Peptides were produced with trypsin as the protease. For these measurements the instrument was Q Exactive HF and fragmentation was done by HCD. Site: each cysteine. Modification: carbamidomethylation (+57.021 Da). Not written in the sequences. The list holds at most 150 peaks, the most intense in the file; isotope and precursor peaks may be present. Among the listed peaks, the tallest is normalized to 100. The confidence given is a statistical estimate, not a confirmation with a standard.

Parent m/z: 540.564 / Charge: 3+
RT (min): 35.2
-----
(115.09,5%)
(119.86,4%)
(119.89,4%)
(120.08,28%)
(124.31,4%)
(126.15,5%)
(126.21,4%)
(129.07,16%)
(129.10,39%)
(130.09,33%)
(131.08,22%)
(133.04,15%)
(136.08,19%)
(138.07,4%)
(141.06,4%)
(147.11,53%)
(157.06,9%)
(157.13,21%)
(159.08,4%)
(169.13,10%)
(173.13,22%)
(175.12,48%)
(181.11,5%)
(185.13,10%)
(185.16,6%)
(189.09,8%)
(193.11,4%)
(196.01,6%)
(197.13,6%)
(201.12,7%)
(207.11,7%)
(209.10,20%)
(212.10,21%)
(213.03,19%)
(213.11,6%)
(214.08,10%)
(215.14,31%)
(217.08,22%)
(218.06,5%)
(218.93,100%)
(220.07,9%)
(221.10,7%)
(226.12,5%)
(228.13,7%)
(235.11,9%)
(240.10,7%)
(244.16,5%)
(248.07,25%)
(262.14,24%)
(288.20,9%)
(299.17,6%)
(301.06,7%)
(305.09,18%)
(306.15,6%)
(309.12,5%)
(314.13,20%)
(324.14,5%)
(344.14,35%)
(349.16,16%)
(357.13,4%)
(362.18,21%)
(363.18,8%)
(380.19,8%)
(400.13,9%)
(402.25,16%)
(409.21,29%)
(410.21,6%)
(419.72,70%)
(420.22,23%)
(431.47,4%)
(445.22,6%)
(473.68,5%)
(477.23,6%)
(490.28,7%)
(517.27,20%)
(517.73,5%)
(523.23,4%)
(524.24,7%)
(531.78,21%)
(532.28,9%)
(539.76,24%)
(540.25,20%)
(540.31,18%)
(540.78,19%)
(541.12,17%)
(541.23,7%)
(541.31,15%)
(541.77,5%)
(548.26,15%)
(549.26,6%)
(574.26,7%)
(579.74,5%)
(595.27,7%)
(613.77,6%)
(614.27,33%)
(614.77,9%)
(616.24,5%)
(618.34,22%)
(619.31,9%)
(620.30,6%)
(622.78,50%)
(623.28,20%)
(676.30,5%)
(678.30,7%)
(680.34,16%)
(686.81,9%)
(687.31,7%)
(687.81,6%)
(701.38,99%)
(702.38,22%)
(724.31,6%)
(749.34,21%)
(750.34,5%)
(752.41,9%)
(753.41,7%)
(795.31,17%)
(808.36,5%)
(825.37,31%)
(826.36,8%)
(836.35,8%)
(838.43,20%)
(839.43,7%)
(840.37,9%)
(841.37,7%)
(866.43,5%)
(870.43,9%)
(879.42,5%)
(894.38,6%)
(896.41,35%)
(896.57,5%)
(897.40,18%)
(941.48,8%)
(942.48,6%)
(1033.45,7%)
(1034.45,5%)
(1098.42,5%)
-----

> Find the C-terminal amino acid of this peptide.
Residue: lysine (K).

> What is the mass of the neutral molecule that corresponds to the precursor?
Multiplying (m/z − 1.00728) by 3 gives a neutral mass of 1618.670 Da.

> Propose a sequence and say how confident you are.
SCGAPNHATEADFDK
Est. probability: 0.99

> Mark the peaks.
120.08  imm. F
129.10  y1-H2O
130.09  y1-NH3
133.04  imm. C(cam)
147.11  y1
220.07  a2
226.12  internal GAP
248.07  b2
262.14  y2
305.09  b3
349.16  internal PNH
409.21  y3
524.24  y4
574.26  y10^2+
595.27  y5
613.77  y11-H2O^2+
614.27  y11-NH3^2+
614.77  y11-NH3^2+ isotope
622.78  y11^2+
623.28  y11^2+ isotope
678.30  y13-NH3^2+
686.81  y13^2+
687.31  y13^2+ isotope
687.81  y13^2+ 2nd isotope
724.31  y6
795.31  b8
825.37  y7
826.36  y7 isotope
896.41  y8
1033.45  y9
1034.45  y9 isotope

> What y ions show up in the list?
y1, y2, y3, y4, y5, y6, y7, y8, y9, y10, y11 and y13.

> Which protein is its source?
Cytokine-like nuclear factor N-PAC (Ndf, Q8T079), residues 119 to 133.

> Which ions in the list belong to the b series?
b2, b3 and b8.

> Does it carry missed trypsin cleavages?
No missed sites.